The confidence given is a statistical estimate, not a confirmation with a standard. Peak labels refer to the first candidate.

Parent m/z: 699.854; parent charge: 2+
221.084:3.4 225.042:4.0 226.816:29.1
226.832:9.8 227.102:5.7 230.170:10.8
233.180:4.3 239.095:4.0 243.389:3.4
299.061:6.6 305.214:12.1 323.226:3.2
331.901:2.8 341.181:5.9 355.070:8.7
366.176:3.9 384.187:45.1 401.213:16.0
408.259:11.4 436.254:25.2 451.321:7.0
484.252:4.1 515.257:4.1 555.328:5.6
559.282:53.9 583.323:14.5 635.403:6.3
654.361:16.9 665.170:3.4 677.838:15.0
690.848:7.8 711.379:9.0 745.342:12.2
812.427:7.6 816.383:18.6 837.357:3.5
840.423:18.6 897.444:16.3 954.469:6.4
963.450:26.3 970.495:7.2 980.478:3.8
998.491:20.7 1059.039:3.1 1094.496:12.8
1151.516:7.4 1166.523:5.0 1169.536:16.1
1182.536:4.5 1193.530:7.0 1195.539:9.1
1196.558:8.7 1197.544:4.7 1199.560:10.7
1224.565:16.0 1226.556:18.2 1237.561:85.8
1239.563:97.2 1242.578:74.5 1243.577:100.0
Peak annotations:
y3: 401.21
y5: 559.28
y7: 745.34
y8: 816.38
y9: 963.45
b1: 436.25
b2: 583.32
b3: 654.36
b4: 711.38
b5: 840.42
b6: 897.44
b7: 998.49
y3-NH3: 384.19
y4-H2O: 484.25
b7-H2O: 980.48
a1: 408.26
a2: 555.33
a5: 812.43
a7: 970.50
precursor-H2O++: 690.85
tag ion: 305.21
Call: [TMTpro]-MFAGEGTPER
Conf.: 0.99
PTMs: a TMTpro tag on the N-terminus | Formula: C54[13C]7H96N14[15N]2O19S | Monoisotopic mass: 1397.6934 Da | Bond coverage: 7 of 9 | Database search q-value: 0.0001 | Source protein: Fused isobutyryl-CoA mutase (icmF, Q6MLZ8) | Location: 580-589 | Species: Bdellovibrio bacteriovorus

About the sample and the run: The sample was taken from Bdellovibrio bacteriovorus HD100. Sample details: strain: HD100 and K-12 MG1655; material: cell pellet; genotype: wild type; medium: Ca/HEPES buffer. The digest was prepared with trypsin. The experiment used Orbitrap Fusion Lumos as its mass spectrometer.